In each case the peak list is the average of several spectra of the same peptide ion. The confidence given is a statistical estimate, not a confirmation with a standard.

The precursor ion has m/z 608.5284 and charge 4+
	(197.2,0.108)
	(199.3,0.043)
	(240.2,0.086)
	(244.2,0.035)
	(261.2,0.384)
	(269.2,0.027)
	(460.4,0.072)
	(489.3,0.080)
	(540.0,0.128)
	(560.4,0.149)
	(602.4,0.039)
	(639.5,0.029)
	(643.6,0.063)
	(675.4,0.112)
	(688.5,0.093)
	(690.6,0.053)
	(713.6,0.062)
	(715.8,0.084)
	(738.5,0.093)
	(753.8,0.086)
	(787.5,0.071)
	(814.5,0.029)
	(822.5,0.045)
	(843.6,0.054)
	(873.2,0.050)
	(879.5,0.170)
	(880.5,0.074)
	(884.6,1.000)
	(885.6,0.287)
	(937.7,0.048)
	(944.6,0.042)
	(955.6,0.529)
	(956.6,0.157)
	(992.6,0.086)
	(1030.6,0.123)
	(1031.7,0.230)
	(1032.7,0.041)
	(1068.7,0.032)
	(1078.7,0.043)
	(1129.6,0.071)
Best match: ATPQC(+57.02)ESFMHLHLGFDAENAR (very high, 99%)
Modifications: carbamidomethylation on C5; Monoisotopic mass: 2430.0845 Da; Bond coverage: 12 of 20
Fragment annotation: 489.3 = y4; 560.4 = y5; 675.4 = y6; 690.6 = y12 2+; 753.8 = y19 3+; 787.5 = y20 3+; 822.5 = y7; 873.2 = y15 2+; 879.5 = y8; 880.5 = y8 isotope; 937.7 = y16 2+; 992.6 = y9; 1129.6 = y10

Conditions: organism=Zea mays. Peptide fragmentation: HCD. Expect fragment mass errors of up to 0.5 m/z.